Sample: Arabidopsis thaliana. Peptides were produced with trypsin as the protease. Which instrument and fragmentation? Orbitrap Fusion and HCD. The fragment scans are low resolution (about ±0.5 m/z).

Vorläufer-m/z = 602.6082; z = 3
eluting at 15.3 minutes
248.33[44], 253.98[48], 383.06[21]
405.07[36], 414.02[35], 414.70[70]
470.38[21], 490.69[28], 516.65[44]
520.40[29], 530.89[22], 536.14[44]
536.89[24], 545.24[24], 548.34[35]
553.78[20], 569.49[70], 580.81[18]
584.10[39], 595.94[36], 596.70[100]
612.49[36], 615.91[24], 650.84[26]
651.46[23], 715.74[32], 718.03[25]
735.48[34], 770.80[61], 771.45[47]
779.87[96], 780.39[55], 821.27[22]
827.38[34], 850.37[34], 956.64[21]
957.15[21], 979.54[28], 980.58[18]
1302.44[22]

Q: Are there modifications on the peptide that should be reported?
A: The answer is no.

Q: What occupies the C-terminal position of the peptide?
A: Lysine, K.

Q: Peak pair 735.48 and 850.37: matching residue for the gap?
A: gap=114.89; residue=aspartate (D); residue mass=115.03

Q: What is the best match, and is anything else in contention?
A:
1. RPGTGDKDEDDDKETK, near certain

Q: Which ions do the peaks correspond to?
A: 248.33 (y2); 735.48 (y6); 850.37 (y7); 979.54 (y8); 490.69 (y8 2+); 253.98 (b2); 584.10 (b6); 827.38 (b8); 414.70 (b8 2+); 956.64 (b9); 536.14 (b10 2+); 651.46 (b12 2+); 715.74 (b13 2+); 779.87 (b14 2+); 520.40 (b14 3+); 770.80 (b14-H2O 2+); 821.27 (b15-H2O 2+); 596.70 (parent-H2O 3+); 980.58 (y8 M+1)

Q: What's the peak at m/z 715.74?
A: The ion observed at m/z 715.74 is b13 2+. It represents the first 13 residues (RPGTGDKDEDDDK), charge 2+.

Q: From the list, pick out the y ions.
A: y2, y6, y7 and y8.

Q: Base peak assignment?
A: Ion: parent-H2O 3+. m/z: 596.70. Corresponds to the whole peptide after loss of water.

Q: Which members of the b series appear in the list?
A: b2, b6, b8, b9, b10, b12, b13 and b14.